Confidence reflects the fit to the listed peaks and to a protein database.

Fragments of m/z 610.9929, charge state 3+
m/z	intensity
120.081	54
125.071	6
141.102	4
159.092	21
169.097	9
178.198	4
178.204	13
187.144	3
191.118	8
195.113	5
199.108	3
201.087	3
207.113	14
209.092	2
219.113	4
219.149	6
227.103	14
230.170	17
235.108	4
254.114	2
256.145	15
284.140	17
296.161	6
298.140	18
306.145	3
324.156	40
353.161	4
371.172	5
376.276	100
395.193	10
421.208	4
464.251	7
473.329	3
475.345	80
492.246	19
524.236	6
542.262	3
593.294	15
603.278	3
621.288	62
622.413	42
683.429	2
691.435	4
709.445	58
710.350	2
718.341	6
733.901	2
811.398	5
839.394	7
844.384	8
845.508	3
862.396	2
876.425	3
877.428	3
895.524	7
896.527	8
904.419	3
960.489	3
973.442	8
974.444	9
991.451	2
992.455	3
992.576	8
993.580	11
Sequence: FAPPEPAEPWSFVK(+229.16) (confident)
Mods: a TMT 6/10/11-plex tag on K14 | Chemical formula: C87[13C]4H128N17[15N]O22 | Mass error: +0.7 ppm | Backbone bonds with an ion: 9 of 13 | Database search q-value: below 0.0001 | Order not fixed by the main ion series: F1-A2, P3-E5, P6-A7
Peaks accounted for: 376.276 = y1, 475.345 = y2, 621.288 = int(PPEPAE), 709.445 = y4, 120.081 = Imm-F, 622.413 = y3, 324.156 = int(PPE), 159.092 = Imm-W, 492.246 = int(PPEPA), 298.140 = int(EPA), 230.170 = whole tag, 284.140 = int(PW), 256.145 = int(PW-CO), 227.103 = int(PE), 207.113 = int(SF-CO), 395.193 = int(APPE), 169.097 = int(AP), 992.576 = y6, 191.118 = a2, 896.527 = y5 13C, 895.524 = y5, 839.394 = b8, 524.236 = int(PEPAE), 371.172 = int(PWS), 195.113 = int(PP), 811.398 = a8, 235.108 = int(SF), 691.435 = y4-H2O, 219.113 = b2, 421.208 = int(PPEP), 141.102 = int(AP-CO), 353.161 = int(PWS-H2O), 542.262 = b5, 199.108 = int(PE-CO), 201.087 = int(AE), 306.145 = int(PPE-H2O), 710.350 = b7, 209.092 = int(PE-H2O)

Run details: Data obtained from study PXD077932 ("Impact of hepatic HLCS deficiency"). This sample is of Mus musculus origin. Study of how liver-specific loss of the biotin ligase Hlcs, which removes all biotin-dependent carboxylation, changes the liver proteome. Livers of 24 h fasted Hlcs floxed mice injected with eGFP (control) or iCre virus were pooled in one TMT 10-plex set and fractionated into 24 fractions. Recorded for this sample: run type: fraction series; material: liver; genotype: Hlcs floxed; time: 24 h fasted; tmt mix: eGFP-injected control and iCre-injected Hlcs liver knockout; fraction: 3. Peptides were produced with trypsin as the protease. Data were collected with HCD fragmentation on Orbitrap Fusion Lumos.